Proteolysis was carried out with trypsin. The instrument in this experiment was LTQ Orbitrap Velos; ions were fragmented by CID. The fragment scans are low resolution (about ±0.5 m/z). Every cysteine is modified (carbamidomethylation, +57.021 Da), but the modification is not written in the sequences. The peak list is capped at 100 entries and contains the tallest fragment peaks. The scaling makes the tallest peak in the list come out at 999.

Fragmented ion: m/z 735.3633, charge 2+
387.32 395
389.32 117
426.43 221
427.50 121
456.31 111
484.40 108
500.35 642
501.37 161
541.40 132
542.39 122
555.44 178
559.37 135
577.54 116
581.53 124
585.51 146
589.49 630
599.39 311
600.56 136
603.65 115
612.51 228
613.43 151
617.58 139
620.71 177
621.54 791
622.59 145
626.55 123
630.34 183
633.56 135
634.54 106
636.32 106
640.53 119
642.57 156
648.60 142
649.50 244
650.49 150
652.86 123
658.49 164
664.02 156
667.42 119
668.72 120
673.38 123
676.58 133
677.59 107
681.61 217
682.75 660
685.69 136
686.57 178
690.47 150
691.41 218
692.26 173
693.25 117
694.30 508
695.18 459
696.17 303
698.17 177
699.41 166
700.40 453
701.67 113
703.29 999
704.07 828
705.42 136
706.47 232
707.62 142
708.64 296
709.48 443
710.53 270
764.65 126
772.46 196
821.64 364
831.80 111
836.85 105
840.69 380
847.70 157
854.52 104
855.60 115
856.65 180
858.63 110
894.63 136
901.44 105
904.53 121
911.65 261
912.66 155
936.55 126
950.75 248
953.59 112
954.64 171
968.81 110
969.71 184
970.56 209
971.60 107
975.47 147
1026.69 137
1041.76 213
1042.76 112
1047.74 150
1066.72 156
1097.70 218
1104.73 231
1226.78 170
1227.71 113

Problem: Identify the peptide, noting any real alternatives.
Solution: ANENSNIQVLSDR[Label:13C(6)15N(4)]
Assignment confidence: 0.99

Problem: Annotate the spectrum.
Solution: 387.32 (y3+); 500.35 (y4+); 599.39 (y5+); 840.69 (y7+); 954.64 (y8+); 1041.76 (y9+); 630.34 (b6+); 970.56 (b9+); 501.37 (y4+ 13C); 600.56 (y5+ 13C); 971.60 (b9+ 13C); 1042.76 (y9+ 13C)

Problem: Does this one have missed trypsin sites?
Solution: Zero.

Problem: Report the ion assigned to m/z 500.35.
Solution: mz=500.35; ion=y4+; description=the last 4 residues (LSDR), charge 1+

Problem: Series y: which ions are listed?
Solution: y3, y4, y5, y7, y8 and y9.

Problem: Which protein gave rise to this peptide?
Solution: Pre-mRNA 3'-end-processing factor FIP1 (Fip1l1, Q9D824), residues 308 to 320.